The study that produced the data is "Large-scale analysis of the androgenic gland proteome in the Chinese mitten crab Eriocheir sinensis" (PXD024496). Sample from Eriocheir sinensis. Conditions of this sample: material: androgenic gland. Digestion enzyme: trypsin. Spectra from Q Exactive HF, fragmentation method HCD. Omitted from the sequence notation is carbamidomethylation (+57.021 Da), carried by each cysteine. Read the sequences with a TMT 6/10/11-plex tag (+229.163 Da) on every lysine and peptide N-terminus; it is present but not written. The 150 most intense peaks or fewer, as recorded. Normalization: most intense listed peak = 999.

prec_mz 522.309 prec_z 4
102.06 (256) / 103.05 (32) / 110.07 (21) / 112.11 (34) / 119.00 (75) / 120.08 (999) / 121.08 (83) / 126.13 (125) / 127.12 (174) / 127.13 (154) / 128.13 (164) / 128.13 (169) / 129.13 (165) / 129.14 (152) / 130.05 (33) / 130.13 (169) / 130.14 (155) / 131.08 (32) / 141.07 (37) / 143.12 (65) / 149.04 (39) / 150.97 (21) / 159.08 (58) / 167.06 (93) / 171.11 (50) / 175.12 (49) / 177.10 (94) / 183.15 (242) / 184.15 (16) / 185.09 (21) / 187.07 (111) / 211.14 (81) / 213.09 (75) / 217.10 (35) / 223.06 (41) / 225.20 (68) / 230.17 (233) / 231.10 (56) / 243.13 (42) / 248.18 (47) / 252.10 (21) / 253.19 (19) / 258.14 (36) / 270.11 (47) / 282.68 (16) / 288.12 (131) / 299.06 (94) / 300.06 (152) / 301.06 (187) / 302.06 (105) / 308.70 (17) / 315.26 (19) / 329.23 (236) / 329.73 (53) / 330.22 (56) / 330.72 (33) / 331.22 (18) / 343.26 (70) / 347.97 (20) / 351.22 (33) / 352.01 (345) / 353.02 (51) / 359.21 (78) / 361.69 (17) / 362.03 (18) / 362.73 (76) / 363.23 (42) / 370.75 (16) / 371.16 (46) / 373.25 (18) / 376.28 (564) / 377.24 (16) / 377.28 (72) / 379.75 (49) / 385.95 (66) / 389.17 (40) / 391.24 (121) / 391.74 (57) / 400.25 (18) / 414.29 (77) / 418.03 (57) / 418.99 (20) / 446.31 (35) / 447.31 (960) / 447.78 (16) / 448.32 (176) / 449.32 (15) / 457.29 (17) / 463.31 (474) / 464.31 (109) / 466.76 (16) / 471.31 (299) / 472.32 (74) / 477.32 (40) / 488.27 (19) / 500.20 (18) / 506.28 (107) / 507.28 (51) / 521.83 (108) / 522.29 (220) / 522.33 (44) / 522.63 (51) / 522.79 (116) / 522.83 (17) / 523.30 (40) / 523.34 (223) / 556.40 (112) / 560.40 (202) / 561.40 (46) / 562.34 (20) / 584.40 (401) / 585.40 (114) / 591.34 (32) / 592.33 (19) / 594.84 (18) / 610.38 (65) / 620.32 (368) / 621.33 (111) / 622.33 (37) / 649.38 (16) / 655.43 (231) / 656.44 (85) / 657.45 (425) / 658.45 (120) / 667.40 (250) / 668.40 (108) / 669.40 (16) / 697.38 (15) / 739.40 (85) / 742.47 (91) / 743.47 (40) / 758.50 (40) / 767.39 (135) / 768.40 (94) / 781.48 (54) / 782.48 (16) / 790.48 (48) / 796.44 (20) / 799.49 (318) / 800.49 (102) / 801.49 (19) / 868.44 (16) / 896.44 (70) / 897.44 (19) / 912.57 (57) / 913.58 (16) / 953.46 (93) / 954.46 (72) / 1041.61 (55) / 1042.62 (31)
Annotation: 376.28 y(1) | 447.31 y(2) | 560.40 y(3) | 657.45 y(4) | 329.23 y(4)²⁺ | 758.50 y(5) | 379.75 y(5)²⁺ | 343.26 b(1) | 414.29 b(2) | 471.31 b(3) | 584.40 b(4) | 655.43 b(5) | 742.47 b(6) | 799.49 b(7) | 912.57 b(8) | 1041.61 b(9) | 370.75 y(5)-H2O²⁺ | 781.48 b(7)-H2O | 315.26 a(1) | 556.40 a(4) | 258.14 internal SGL | 270.11 internal ETG-H2O | 288.12 internal ETG | 389.17 internal TGET | 102.06 E immonium | 230.17 tag ion | 126.13 reporter | 127.12 reporter | 127.13 reporter | 128.13 reporter | 128.13 reporter | 129.13 reporter | 129.14 reporter | 130.13 reporter | 130.14 reporter | 329.73 y(4)²⁺ M+1 | 377.28 y(1) M+1 | 448.32 y(2) M+1 | 449.32 y(2) M+2 | 472.32 b(3) M+1 | 561.40 y(3) M+1 | 585.40 b(4) M+1 | 656.44 b(5) M+1 | 658.45 y(4) M+1 | 743.47 b(6) M+1 | 782.48 b(7)-H2O M+1 | 800.49 b(7) M+1 | 801.49 b(7) M+2 | 913.58 b(8) M+1 | 1042.62 b(9) M+1
Best match: IAGLASGLETGETPIAK (confident, 99%)
Mods: only the fixed ones | Molecular formula: C87[13C]8H162N20[15N]2O29 | Calculated monoisotopic mass: 2085.2087 Da | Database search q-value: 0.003 | Order not fixed by the main ion series: T10-E12